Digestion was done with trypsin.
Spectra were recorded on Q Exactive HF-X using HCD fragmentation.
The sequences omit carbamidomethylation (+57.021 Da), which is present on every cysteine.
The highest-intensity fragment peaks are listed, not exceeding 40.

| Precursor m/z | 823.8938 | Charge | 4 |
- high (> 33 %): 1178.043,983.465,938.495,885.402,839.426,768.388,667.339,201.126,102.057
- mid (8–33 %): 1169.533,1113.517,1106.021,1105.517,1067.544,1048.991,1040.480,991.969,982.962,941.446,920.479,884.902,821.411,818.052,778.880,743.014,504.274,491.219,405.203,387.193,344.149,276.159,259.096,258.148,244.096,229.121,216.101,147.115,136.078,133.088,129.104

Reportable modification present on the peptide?
No, nothing to report.

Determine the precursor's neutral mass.
3291.546 Da, i.e. (m/z − 1.00728) × 4.

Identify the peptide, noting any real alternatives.
DIDFLFEHQHQWGDLTNEEVATYVEEK
Conf.: 99%
Alternatives: nothing close

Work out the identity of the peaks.
147.115 -> y1 | 276.159 -> y2 | 405.203 -> y3 | 504.274 -> y4 | 667.339 -> y5 | 768.388 -> y6 | 839.426 -> y7 | 938.495 -> y8 | 1067.544 -> y9 | 229.121 -> b2 | 344.149 -> b3 | 491.219 -> b4 | 884.902 -> b14++ | 941.446 -> b15++ | 991.969 -> b16++ | 1048.991 -> b17++ | 1113.517 -> b18++ | 1178.043 -> b19++ | 129.104 -> y1-H2O | 258.148 -> y2-H2O | 387.193 -> y3-H2O | 821.411 -> y7-H2O | 920.479 -> y8-H2O | 982.962 -> b16-H2O++ | 1040.480 -> b17-NH3++ | 201.126 -> a2 | 216.101 -> int TN | 244.096 -> int NE | 259.096 -> int EE | 102.057 -> imm. E | 136.078 -> imm. Y | 885.402 -> b14++ M+1 | 983.465 -> b16-H2O++ M+1

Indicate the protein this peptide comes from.
DsbA family protein (MX635_08235, A0AAW8R9R4, Carnobacterium divergens), residues 94 to 120 (not unique: other genes encoding it, 1).

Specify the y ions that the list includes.
y1, y2, y3, y4, y5, y6, y7, y8 and y9.